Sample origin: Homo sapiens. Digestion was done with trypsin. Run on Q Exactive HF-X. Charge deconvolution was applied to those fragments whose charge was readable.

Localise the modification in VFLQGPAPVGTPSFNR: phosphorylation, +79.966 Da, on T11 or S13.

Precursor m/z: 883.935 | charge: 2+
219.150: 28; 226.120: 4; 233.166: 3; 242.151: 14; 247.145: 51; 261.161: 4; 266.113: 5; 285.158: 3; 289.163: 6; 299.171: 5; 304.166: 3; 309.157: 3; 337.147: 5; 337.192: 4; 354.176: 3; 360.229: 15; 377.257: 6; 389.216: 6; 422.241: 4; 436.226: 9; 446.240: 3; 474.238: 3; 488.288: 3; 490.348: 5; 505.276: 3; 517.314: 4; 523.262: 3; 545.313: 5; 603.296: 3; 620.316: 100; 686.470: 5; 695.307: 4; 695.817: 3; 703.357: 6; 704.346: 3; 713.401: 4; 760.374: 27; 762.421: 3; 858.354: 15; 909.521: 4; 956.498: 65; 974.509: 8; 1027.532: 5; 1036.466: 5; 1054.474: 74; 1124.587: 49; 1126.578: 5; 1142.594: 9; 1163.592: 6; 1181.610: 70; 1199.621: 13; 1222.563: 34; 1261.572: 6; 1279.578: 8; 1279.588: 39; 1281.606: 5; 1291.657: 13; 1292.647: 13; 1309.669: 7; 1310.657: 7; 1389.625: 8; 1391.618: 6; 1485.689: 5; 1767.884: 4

The modification is located at T11, i.e. VFLQGPAPVGT[Phospho]PSFNR. Looking at y4 at 523.262 and y5 at 620.316, the match is with T11, not with S13.

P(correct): 99%
What each peak is: 289.163 = y2, 523.262 = y4, 620.316 = y5, 858.354 = y7, 1054.474 = y9, 1222.563 = y11, 1279.588 = y12, 247.145 = b2, 360.229 = b3, 488.288 = b4, 545.313 = b5, 713.401 = b7, 909.521 = b9, 603.296 = y5-NH3, 703.357 = y6-H3PO4, 760.374 = y7-H3PO4, 956.498 = y9-H3PO4, 1036.466 = y9-H2O, 1027.532 = y10-H3PO4, 1124.587 = y11-H3PO4, 1181.610 = y12-H3PO4, 1261.572 = y12-H2O, 1309.669 = y13-H3PO4, 1389.625 = y13-H2O, 695.817 = y13-NH3²⁺, 219.150 = a2, 517.314 = a5, 226.120 = GPA internal, 233.166 = FL-CO internal, 242.151 = LQ internal, 261.161 = FL internal, 299.171 = LQG internal, 354.176 = QGPA internal, 389.216 = FLQ internal, 422.241 = PAPVG internal, 446.240 = FLQG internal